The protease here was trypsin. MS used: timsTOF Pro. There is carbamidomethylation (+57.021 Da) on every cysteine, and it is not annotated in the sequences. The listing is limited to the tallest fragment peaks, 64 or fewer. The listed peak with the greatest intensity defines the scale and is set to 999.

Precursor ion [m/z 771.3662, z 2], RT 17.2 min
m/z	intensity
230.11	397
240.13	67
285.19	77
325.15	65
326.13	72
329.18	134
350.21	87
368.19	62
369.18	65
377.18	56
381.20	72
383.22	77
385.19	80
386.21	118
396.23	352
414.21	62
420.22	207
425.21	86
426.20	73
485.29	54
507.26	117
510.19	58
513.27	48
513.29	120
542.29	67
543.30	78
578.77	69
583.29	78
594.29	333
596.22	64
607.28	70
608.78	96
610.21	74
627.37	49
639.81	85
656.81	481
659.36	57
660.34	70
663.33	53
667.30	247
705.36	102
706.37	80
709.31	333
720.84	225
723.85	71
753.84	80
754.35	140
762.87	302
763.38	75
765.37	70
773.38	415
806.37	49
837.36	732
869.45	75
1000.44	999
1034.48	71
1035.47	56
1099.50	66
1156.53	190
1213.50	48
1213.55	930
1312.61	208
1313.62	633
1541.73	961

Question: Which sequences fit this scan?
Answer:
- TQVGGVYQN[Deamidated]SSSTGR [98%]

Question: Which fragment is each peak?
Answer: 230.11 (b2); 329.18 (b3); 368.19 (b4-18); 369.18 (b4-17); 386.21 (b4); 420.22 (y4); 425.21 (b5-18); 426.20 (b5-17); 507.26 (y5); 542.29 (b6); 578.77 (y11^2); 594.29 (y6); 607.28 (y12^2); 656.81 (y13^2); 705.36 (b7); 709.31 (y7); 720.84 (y14^2); 837.36 (y8); 1000.44 (y9); 1035.47 (b10); 1099.50 (y10); 1156.53 (y11); 1213.55 (y12); 1312.61 (y13); 1541.73 (p)